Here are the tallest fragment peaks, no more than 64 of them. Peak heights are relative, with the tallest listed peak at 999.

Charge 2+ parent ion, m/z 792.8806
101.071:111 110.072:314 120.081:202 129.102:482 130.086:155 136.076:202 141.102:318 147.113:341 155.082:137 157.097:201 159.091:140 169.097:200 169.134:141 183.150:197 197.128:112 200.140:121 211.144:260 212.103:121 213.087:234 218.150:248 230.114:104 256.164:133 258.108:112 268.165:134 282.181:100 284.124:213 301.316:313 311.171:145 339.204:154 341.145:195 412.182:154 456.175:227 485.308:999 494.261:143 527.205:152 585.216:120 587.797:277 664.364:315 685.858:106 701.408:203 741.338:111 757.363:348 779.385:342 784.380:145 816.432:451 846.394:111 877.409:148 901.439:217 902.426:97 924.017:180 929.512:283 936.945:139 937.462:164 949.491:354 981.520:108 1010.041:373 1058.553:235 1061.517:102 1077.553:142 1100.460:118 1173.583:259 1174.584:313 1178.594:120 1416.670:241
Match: APDQDEIDCLPGLAK - 99%
Modified residues: none
Precursor error: -2.2 ppm
Share of listed intensity explained: 50%
Backbone bonds with an ion: 11 of 14
Organism: Mus musculus
Termini: one end was not made by the enzyme
Residues the ladder does not order: C9-L10, P11-L13
Explained peaks:
y5: 485.308
y1-H2O: 129.102
y8: 816.432
y14++: 757.363
y1: 147.113
a2: 141.102
y11 isotope: 1174.584
y9: 929.512
y11: 1173.583
y2: 218.150
y13: 1416.670
y10: 1058.553
internal-PDQD: 456.175
b3: 284.124
y7: 701.408
b2: 169.097
internal-PDQ: 341.145
y1-NH3: 130.086
b4: 412.182
internal-PGLA: 339.204
b5: 527.205
internal-LPG: 268.165
y2-H2O: 200.140
internal-PDQDE: 585.216
b10: 1100.460
Imm-Q: 101.071

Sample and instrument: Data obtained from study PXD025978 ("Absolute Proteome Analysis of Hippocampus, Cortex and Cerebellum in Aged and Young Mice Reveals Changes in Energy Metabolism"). This one is from Mus musculus. Label-free total protein approach proteomics comparing young (1 month) and aged (22 month) mouse brains. Hippocampus, frontal cortex and cerebellum from five animals per age group were analysed to assess age-related changes in energy metabolism and neurotransmission proteins. Experimental condition: strain: C57BL/10J; extract: SDS lysate, MED FASP LysC and trypsin digest. Proteins were subjected to digestion with trypsin. Fragment spectra were generated by HCD and measured on Q Exactive HF.